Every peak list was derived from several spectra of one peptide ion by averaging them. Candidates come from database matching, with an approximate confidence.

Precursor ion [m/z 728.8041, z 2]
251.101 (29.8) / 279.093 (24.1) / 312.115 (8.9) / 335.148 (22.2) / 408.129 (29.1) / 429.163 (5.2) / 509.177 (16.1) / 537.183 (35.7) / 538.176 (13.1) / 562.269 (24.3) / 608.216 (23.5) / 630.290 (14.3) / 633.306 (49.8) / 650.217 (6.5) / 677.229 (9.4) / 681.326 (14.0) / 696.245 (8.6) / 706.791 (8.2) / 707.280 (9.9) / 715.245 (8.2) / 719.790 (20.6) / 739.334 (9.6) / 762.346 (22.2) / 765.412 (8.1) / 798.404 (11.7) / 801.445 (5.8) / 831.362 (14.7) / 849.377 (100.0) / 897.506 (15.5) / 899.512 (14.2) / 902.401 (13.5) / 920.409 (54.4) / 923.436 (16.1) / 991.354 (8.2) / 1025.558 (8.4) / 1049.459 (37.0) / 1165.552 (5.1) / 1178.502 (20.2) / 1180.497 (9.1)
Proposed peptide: DYEEASEANIC[+57.0215]R (99%)
Formula: C58H89N17O25S
Calculated mass: 1455.5936 Da
Cleavages seen: 8 of 11
Stretches of unproven order: D1-Y2, N9-I10, C11-R12
Annotated peaks: 849.377 is y(7), 920.409 is y(8), 633.306 is y(5), 1049.459 is y(9), 537.183 is b(4), 251.101 is a(2), 408.129 is b(3), 562.269 is y(4), 279.093 is b(2), 608.216 is b(5), 762.346 is y(6), 335.148 is y(2), 719.790 is p-H2O^2, 1178.502 is y(10), 509.177 is a(4), 831.362 is y(7)-H2O, 902.401 is y(8)-H2O, 677.229 is b(6)-H2O, 991.354 is b(9)-H2O

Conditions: Sample organism: Zea mays. Precursor fragmentation: CID.